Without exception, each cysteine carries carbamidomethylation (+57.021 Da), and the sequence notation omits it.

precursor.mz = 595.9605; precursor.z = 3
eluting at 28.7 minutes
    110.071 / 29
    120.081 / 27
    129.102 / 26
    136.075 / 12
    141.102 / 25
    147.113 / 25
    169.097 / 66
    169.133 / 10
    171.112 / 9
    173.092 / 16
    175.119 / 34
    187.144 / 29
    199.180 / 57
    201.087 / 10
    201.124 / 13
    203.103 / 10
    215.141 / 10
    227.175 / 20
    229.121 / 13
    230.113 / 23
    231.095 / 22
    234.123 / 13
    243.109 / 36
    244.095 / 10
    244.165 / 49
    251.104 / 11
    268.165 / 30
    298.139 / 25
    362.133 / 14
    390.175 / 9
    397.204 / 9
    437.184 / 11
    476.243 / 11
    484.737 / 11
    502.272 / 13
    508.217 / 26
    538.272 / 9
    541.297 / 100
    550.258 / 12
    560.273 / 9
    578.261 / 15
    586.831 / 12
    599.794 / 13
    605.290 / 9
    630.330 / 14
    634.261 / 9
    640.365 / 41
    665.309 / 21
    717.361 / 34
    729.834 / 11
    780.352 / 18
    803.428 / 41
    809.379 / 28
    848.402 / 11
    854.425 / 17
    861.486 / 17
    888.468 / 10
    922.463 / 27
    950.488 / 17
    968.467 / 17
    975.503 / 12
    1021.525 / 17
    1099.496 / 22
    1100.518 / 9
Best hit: LLTEMVMNHSQGGAAAR (confident, 99%)
Modifications: none
Chemical formula: C73H124N24O24S2
Error: -3.6 ppm
Matched intensity: 28%
Protein: Golgi associated, gamma adaptin ear containing, ARF binding protein 1 (GGA1, F6RN30)
Location: 227-243
Measured neutral mass: 1784.860 Da
Order not fixed by the main ion series: G12-A16
Fragment assignments: 110.071: imm H, 175.119: y1, 199.180: a2, 227.175: b2, 243.109: internal-QGG, 484.737: y10++, 502.272: y6, 550.258: y11++, 599.794: y12++, 630.330: y7, 665.309: y13++, 717.361: y8, 729.834: y14++, 780.352: y15++, 854.425: y9, 968.467: y10, 1099.496: y11
Another precursor seems to contribute: PAVLGFEGSANK, charge 2, m/z 595.31; its peaks: 147.113: y1, 169.097: b2, 268.165: b3, 476.243: y5, 605.290: y6, 809.379: y8, 922.463: y9, 1021.525: y10

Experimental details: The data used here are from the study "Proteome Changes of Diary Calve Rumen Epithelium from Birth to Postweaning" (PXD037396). The sample was taken from Bos taurus. The sample: strain: Holstein; material: rumen epithelium. Protease used: trypsin. MS instrument: Q Exactive HF | fragmentation: HCD.